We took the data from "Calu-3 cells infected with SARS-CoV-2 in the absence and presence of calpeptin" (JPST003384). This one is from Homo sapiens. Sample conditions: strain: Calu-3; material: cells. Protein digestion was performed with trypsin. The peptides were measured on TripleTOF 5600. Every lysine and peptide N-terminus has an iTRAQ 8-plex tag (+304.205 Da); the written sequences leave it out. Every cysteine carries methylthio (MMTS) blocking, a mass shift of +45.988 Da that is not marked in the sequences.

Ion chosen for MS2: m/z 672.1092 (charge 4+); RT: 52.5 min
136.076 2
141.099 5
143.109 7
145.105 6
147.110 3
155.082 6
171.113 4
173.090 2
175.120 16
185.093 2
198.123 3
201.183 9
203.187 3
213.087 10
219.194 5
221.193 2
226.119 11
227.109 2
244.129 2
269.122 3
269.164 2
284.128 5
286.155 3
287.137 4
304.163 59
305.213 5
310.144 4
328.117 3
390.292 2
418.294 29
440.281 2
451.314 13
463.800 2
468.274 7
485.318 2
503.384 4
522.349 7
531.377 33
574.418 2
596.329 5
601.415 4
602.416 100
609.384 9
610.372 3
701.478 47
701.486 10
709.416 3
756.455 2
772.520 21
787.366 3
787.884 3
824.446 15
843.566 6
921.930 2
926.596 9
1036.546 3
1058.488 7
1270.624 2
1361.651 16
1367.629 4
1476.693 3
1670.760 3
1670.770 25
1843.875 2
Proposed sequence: LLAVAATAPPDAPNREEVFDER [99%]
Molecular formula: C111[13C]7H189N32[15N]O38
Precursor mass error: +0.0 ppm
Matched intensity: 63%
Cleavages seen: 12 of 21
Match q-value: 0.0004
Protein match: Vinculin (VCL, P18206)
Residues: 608-629
Precursor neutral mass: 2684.408 Da
Stretches of unproven order: T7-A8, A12-D20
Peak assignments: 602.416 b3, 304.163 y2, 531.377 b2, 418.294 b1, 1670.770 y14, 772.520 b5, 1361.651 y11, 175.120 y1, 226.119 internal AAT-H2O, 213.087 internal PD, 701.486 b4, 926.596 b7-H2O, 843.566 b6, 305.213 cleaved tag, 287.137 y2-NH3, 503.384 a2, 171.113 internal AV, 787.366 y13 2+, 286.155 y2-H2O, 1476.693 y12, 574.418 a3, 185.093 internal PD-CO, 921.930 y16 2+, 244.129 internal AAT